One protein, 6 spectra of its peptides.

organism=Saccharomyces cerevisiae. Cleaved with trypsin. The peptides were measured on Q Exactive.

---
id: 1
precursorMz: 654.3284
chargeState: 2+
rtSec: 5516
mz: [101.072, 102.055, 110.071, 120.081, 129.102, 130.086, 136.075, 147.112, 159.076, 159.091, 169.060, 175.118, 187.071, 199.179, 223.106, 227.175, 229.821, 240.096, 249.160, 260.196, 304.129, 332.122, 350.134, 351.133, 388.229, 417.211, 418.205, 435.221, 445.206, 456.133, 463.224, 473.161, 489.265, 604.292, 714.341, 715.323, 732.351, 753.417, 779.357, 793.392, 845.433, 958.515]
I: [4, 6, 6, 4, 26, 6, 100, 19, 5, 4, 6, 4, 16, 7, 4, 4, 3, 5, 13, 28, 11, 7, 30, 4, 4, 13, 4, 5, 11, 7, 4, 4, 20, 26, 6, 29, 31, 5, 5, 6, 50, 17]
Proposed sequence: EGYLLQDGGDLK
Confidence: 0.99
Identified fragments: {"101.07": "immonium Q", "102.06": "a1+", "129.10": "y1-H2O+", "130.09": "y1-NH3+", "136.08": "immonium Y", "147.11": "y1+", "159.08": "a2+", "169.06": "b2-H2O+", "187.07": "b2+", "199.18": "internal LL-CO", "227.18": "internal LL", "260.20": "y2+", "332.12": "b3-H2O+", "350.13": "b3+", "445.21": "b4-H2O+", "489.27": "y5+", "604.29": "y6+", "714.34": "y7-H2O+", "715.32": "y7-NH3+", "732.35": "y7+", "845.43": "y8+", "958.52": "y9+"}

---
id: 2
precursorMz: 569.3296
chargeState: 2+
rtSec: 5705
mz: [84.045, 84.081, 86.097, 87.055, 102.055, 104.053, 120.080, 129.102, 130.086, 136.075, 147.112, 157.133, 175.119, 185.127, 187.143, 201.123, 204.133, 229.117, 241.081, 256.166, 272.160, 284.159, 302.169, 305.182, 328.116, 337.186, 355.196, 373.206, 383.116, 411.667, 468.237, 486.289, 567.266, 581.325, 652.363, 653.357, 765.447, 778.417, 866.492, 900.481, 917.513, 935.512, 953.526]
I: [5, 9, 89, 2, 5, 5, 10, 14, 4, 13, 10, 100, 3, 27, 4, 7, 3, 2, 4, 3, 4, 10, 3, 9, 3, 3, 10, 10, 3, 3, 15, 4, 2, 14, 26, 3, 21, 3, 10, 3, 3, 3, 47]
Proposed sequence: AISTLALYGTK
Confidence: 0.99
Identified fragments: {"84.08": "immonium K-NH3", "86.10": "immonium L/I", "129.10": "y1-H2O+", "130.09": "y1-NH3+", "136.08": "immonium Y", "147.11": "y1+", "157.13": "a2+", "185.13": "b2+", "201.12": "internal IS", "272.16": "b3+", "284.16": "internal IST-H2O", "302.17": "internal IST", "305.18": "y3+", "355.20": "b4-H2O+", "373.21": "b4+", "486.29": "b5+", "581.33": "y5+", "652.36": "y6+", "765.45": "y7+", "866.49": "y8+", "935.51": "y9-H2O+", "953.53": "y9+"}

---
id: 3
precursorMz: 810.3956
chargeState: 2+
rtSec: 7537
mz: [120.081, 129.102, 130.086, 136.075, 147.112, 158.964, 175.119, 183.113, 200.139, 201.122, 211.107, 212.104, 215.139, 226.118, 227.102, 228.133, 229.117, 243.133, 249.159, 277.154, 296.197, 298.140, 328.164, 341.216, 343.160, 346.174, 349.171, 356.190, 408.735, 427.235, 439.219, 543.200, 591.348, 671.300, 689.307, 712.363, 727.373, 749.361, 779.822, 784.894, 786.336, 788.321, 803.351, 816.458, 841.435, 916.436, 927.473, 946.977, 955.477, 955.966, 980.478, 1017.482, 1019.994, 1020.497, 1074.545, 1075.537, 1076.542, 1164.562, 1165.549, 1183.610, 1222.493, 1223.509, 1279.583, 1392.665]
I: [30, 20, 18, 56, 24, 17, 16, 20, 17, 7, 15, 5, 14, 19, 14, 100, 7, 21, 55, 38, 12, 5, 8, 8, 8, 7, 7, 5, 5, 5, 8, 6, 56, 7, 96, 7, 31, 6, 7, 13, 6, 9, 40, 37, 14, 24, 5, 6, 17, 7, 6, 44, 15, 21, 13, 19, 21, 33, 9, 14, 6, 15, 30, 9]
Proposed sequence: LNLDFTLNPNESDK
Confidence: 0.99
Identified fragments: {"120.08": "immonium F", "129.10": "y1-H2O+", "130.09": "y1-NH3+", "147.11": "y1+", "200.14": "a2+", "201.12": "internal LD-CO", "211.11": "b2-NH3+", "212.10": "internal NP", "215.14": "internal TL", "228.13": "b2+", "229.12": "internal LD", "341.22": "b3+", "343.16": "internal NLD", "349.17": "y3+", "439.22": "b4-NH3+", "543.20": "internal PNESD", "671.30": "y6-H2O+", "689.31": "y6+", "803.35": "y7+", "916.44": "y8+", "1017.48": "y9+", "1164.56": "y10+", "1279.58": "y11+", "1392.67": "y12+"}

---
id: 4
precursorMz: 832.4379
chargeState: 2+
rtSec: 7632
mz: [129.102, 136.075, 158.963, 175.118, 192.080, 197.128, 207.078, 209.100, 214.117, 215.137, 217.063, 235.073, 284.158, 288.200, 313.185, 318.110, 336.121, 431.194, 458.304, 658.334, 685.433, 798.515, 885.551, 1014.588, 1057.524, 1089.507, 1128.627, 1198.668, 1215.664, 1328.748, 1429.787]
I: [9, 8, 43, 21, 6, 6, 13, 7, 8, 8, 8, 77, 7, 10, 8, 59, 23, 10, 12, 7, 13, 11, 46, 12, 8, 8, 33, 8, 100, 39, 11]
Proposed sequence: M(+15.99)STISNESLNLGLLR
Confidence: 0.99
Identified fragments: {"175.12": "y1+", "197.13": "internal TI-H2O", "207.08": "a2+", "215.14": "internal TI", "217.06": "b2-H2O+", "235.07": "b2+", "288.20": "y2+", "318.11": "b3-H2O+", "336.12": "b3+", "431.19": "b4-H2O+", "458.30": "y4+", "685.43": "y6+", "798.52": "y7+", "885.55": "y8+", "1014.59": "y9+", "1128.63": "y10+", "1215.66": "y11+", "1328.75": "y12+", "1429.79": "y13+"}

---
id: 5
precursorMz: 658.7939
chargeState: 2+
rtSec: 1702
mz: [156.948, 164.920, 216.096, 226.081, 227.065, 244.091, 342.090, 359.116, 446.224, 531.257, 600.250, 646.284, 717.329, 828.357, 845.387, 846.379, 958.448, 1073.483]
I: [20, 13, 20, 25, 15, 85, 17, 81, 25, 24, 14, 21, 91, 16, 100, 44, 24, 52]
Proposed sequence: NEDIQADNGGQR
Confidence: 0.99
Identified fragments: {"216.10": "a2+", "226.08": "b2-H2O+", "227.07": "b2-NH3+", "244.09": "b2+", "342.09": "b3-NH3+", "359.12": "b3+", "531.26": "y5+", "600.25": "b5+", "646.28": "y6+", "717.33": "y7+", "828.36": "y8-NH3+", "845.39": "y8+", "958.45": "y9+", "1073.48": "y10+"}

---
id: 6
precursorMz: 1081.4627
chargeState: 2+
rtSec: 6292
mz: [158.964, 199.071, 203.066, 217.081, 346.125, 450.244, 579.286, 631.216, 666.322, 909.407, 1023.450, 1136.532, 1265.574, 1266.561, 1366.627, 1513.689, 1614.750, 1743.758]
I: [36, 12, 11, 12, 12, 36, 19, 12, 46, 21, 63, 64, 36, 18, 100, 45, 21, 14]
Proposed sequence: DSSEETFTELNNESEFQR
Confidence: 0.99
Identified fragments: {"199.07": "internal SE-H2O", "203.07": "b2+", "217.08": "internal SE", "346.13": "internal SEE", "450.24": "y3+", "579.29": "y4+", "631.22": "b6-H2O+", "666.32": "y5+", "909.41": "y7+", "1023.45": "y8+", "1136.53": "y9+", "1265.57": "y10+", "1366.63": "y11+", "1513.69": "y12+", "1614.75": "y13+", "1743.76": "y14+"}

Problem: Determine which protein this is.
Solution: Bud site selection protein 4 (BUD4, P47136).

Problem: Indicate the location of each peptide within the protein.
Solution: MSTISNESLNLGLLR (74-88), LNLDFTLNPNESDK (218-231), DSSEETFTELNNESEFQR (461-478), AISTLALYGTK (1079-1089), EGYLLQDGGDLK (1306-1317), NEDIQADNGGQR (1357-1368).

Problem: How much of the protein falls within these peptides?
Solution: In residues: 82 of 1447, or 6%.